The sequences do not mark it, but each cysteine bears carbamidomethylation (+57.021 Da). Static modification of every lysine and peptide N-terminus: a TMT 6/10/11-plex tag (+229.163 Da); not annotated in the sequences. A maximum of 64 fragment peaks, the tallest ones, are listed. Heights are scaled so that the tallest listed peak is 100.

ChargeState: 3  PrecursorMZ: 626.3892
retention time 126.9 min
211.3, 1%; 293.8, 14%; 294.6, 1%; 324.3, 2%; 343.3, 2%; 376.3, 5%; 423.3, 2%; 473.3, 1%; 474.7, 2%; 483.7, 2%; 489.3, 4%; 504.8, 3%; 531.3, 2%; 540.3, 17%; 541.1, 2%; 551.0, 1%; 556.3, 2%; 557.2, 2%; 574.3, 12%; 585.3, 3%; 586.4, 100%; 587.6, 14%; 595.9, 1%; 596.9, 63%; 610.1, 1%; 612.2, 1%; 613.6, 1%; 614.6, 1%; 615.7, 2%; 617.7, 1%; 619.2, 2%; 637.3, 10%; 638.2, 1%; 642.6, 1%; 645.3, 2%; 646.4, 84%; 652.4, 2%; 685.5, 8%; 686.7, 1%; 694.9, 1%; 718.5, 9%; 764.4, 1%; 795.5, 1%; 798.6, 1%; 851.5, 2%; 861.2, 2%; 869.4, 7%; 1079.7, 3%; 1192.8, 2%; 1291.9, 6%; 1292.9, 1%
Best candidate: DGATPPTPLLVPIK
Reliability: 0.99
Theoretical neutral mass: 1876.1439 Da; Mass error: +1.0 ppm; Share of listed intensity explained: 84%; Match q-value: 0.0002; Protein: Ribonuclease H2 subunit B (PAPYR_6949, A0ABQ8UE74); Position in protein: 917-930; Taxon: Paratrimastix pyriformis; Measured neutral mass: 1876.146 Da; Stretches of unproven order: D1-T4, P5-T7
Explained peaks:
586.4 → y3
646.4 → b11²⁺
596.9 → b10²⁺
540.3 → b9²⁺
293.8 → y3²⁺
574.3 → b4
637.3 → b11-H2O²⁺
685.5 → y4
869.4 → b7
1291.9 → b11
376.3 → y1
489.3 → y2
1079.7 → b9
504.8 → y7²⁺
483.7 → b8²⁺
531.3 → b9-H2O²⁺
557.2 → b4-NH3
343.3 → y4²⁺
851.5 → b7-H2O
686.7 → y4 M+1
1292.9 → b11 M+1

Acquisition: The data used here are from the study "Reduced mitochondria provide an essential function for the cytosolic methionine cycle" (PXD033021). The sample originates from Paratrimastix pyriformis. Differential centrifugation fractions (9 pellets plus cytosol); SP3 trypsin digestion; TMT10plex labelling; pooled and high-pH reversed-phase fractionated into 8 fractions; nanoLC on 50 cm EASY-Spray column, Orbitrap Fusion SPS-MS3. Sample conditions: material: cells; tmt channels: differential centrifugation subcellular fractions (LOPIT). The proteins underwent trypsin digestion. Measured on Orbitrap Fusion (CID). Fragment masses are of low resolution, good to about 0.5 m/z.